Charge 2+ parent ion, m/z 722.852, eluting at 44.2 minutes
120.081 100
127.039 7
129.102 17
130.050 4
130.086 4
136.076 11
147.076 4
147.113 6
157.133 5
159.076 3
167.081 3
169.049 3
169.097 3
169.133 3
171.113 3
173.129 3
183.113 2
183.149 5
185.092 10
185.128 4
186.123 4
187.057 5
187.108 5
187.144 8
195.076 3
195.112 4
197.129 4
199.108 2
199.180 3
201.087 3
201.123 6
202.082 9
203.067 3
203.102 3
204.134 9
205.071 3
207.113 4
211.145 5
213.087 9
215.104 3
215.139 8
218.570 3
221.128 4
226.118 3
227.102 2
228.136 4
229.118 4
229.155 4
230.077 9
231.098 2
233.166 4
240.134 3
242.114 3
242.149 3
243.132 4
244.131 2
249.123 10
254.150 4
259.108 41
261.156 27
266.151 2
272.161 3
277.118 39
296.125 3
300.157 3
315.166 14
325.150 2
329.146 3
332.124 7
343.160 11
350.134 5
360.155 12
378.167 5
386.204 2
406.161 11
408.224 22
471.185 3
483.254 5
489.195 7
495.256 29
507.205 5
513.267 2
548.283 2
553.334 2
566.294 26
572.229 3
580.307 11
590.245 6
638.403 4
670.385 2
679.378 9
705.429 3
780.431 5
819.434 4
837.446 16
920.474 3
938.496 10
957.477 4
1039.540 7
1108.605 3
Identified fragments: 120.081 -> imm(F), 129.102 -> y1-H2O, 130.050 -> b1, 130.086 -> y1-NH3, 147.113 -> y1, 157.133 -> IA-CO internal, 159.076 -> TG internal, 185.092 -> TT-H2O internal, 185.128 -> IA internal, 186.123 -> y2-H2O, 187.108 -> y2-NH3, 187.144 -> TI-CO internal, 197.129 -> TI-H2O internal, 203.102 -> TT internal, 204.134 -> y2, 213.087 -> ET-H2O internal, 215.139 -> TI internal, 231.098 -> ET internal, 244.131 -> y3-NH3, 249.123 -> a2, 254.150 -> GTI-H2O internal, 259.108 -> b2-H2O, 261.156 -> y3, 272.161 -> GTI internal, 277.118 -> b2, 378.167 -> a3, 406.161 -> b3, 408.224 -> y4, 489.195 -> b4-H2O, 495.256 -> y5, 507.205 -> b4, 548.283 -> y6-H2O, 566.294 -> y6, 590.245 -> b5-H2O, 679.378 -> y7, 780.431 -> y8, 819.434 -> y9-H2O, 837.446 -> y9, 938.496 -> y10, 1039.540 -> y11
Candidate: (ac)-SFETTGTIASFGGK
Confidence: high
Monoisotopic mass: 1443.6882 Da
Cleavages seen: 13 of 13
Source protein: S-formylglutathione hydrolase (AA0117_g2066, A0A177E1T0)
Residues: 2-15
Measured neutral mass: 1443.689 Da

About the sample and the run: Proteolysis: trypsin. The instrument was Q Exactive.